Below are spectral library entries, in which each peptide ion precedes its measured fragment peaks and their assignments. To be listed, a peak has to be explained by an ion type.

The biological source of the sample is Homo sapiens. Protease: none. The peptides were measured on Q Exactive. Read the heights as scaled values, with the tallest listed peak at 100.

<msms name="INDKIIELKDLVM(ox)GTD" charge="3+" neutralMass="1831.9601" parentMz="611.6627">
<mz>134.044 217.082 228.135 235.093 274.103 292.115 343.162 357.212 358.173 421.138 454.232 456.279 470.293 471.254 520.200 566.330 567.316 584.337 605.658 648.378 697.426 697.918 736.902 771.432 826.464 939.539 1164.656 1182.668 1477.861</mz>
<intensity>36 18 18 30 64 19 16 13 13 30 19 24 12 47 12 19 22 100 17 16 53 12 15 18 97 42 12 45 82</intensity>
<ann>"y1" "y2-H2O" "b2" "y2" "y3-H2O" "y3" "b3" "internal DKI" "internal NDK" "y4-H2O" "b4-NH3" "internal KDLV" "internal DKII" "b4" "y5-H2O" "b5-H2O" "b5-NH3" "b5" "parent-H2O+++" "b11++" "b6" "b12++" "y13-H2O++" "b13++" "b7" "b8" "b10-H2O" "b10" "b13-CH4SO"</ann>
</msms>
Certainty: 0.99

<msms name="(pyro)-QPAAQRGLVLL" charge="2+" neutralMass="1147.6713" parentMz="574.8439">
<mz>132.102 185.165 209.093 213.160 245.186 252.134 351.167 403.218 444.247 479.227 635.323 670.465 675.316 692.351 777.436 805.432 876.502 904.501 989.591 1017.587</mz>
<intensity>8 2 1 2 17 1 2 1 4 1 2 2 1 15 10 37 32 100 9 21</intensity>
<ann>"y1" "internal LV-CO" "b2" "internal LV" "y2" "a3" "b4" "b8++" "b9-NH3++" "b5" "b6" "y6" "b7-NH3" "b7" "a8" "b8" "a9" "b9" "a10" "b10"</ann>
</msms>
Certainty: 0.99